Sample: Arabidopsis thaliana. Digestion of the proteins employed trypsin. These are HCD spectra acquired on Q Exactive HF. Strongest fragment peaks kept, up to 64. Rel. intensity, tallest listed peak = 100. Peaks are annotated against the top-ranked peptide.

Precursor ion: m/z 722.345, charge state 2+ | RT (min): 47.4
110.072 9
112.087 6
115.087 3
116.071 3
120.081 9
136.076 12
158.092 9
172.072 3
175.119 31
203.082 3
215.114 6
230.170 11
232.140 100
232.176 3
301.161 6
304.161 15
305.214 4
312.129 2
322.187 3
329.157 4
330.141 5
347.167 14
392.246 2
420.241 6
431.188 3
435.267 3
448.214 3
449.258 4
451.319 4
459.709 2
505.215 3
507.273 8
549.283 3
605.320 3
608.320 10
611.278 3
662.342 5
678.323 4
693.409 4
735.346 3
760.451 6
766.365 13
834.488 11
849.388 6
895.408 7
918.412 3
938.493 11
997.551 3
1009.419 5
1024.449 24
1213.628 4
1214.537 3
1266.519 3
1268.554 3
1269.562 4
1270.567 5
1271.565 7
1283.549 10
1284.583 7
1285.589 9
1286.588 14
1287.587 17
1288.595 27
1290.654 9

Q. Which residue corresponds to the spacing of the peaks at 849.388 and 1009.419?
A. The distance between the peaks is 160.031, which fits the residue mass of cysteine (C) with carbamidomethylation, 160.031.

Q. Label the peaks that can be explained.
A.
  175.119 y1
  322.187 y2
  435.267 y3
  766.365 y6
  895.408 y7
  1024.449 y8
  420.241 b1
  549.283 b2
  678.323 b3
  735.346 b4
  849.388 b5
  1009.419 b6
  1269.562 b8
  158.092 y1-NH3
  392.246 a1
  112.087 imm. R-NH3
  120.081 imm. F
  305.214 cleaved tag
  1270.567 b8 13C
  1271.565 b8 13C2

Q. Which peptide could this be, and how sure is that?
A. [TMTpro]-DEEGNC[Carbamidomethyl]IFR
Reliability: 0.99
Lower-ranked matches: -

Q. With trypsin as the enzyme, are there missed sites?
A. None present.

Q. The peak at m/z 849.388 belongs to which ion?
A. The signal at m/z 849.388 is annotated b5: the first 5 residues (DEEGN), charge 1+.

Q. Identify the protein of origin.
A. Porphobilinogen deaminase, chloroplastic (HEMC, Q43316), residues 327 to 335 (other genes whose proteins hold it: 2).